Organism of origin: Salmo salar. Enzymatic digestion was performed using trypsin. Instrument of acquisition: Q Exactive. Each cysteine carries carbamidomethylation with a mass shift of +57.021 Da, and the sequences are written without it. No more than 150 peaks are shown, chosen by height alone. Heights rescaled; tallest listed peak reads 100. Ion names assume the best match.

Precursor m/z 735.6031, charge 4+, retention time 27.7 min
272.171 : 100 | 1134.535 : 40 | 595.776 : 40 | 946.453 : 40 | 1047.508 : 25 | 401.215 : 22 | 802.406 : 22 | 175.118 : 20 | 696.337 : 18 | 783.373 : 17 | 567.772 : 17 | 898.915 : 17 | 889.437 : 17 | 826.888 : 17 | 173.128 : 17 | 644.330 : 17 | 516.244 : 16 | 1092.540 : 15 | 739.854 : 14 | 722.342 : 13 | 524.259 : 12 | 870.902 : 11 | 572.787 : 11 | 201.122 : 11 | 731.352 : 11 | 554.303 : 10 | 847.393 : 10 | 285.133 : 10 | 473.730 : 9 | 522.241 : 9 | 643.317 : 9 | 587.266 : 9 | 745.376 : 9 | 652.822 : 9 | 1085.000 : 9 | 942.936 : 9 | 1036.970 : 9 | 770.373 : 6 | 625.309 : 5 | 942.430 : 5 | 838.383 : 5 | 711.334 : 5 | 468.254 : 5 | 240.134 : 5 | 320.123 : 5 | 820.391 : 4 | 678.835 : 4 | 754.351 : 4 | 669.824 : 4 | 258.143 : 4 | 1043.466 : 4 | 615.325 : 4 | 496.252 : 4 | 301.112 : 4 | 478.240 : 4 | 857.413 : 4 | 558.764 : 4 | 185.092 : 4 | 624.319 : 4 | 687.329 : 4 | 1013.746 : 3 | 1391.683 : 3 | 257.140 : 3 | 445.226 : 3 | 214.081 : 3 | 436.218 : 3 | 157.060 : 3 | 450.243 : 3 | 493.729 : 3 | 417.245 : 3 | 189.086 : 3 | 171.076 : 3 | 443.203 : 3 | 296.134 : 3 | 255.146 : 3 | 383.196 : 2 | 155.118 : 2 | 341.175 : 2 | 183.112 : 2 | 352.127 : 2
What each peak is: ST-H2O internal at 171.08, a2 at 173.13, y1 at 175.12, b2-H2O at 183.11, PS internal at 185.09, ST internal at 189.09, b2 at 201.12, b3-H2O at 240.13, y2-NH3 at 255.15, HF-CO internal at 257.14, b3 at 258.14, y2 at 272.17, HF internal at 285.13, GTH internal at 296.13, b4-H2O at 341.18, y3-H2O at 383.20, y3 at 401.22, y8-H2O 2+ at 436.22, GTHF internal at 443.20, y8 2+ at 445.23, a5 at 468.25, y9 2+ at 473.73, b5-H2O at 478.24, b5 at 496.25, y4 at 516.24, y10 2+ at 524.26, y11-H2O 2+ at 558.76, y11 2+ at 567.77, a6 at 615.33, y12 2+ at 624.32, b6-H2O at 625.31, b6 at 643.32, y5 at 644.33, y13 2+ at 652.82, b14-H2O 2+ at 678.84, y14-H2O 2+ at 687.33, y14 2+ at 696.34, b15-H2O 2+ at 722.34, b15 2+ at 731.35, y15 2+ at 739.85, y6 at 745.38, y16 2+ at 783.37, y7 at 802.41, y17 2+ at 826.89, b18-NH3 2+ at 838.38, y8 at 889.44, y19 2+ at 898.92, y20 2+ at 942.43, y20 2+ 13C at 942.94, y9 at 946.45, y10 at 1047.51, y23 2+ at 1085.00, y11 at 1134.54, y14 at 1391.68
Rank 1: VTGTHFKPSTSGSSSSSGLSTGSGTKDEPR
Conf.: very high, 99%
Alternative assignments: nothing close
Error: -2.4 ppm; Matched intensity: 77%; Backbone bonds with an ion: 24 of 29; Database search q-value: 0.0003; From protein: Fibrinogen alpha chain isoform X1 (fga, A0A1S3SBW9); Protein positions: 274-303; Organism: Salmo salar; Observed mass: 2938.383 Da; Residues the ladder does not order: V1-T2, T4-H5, P8-T10, G12-S13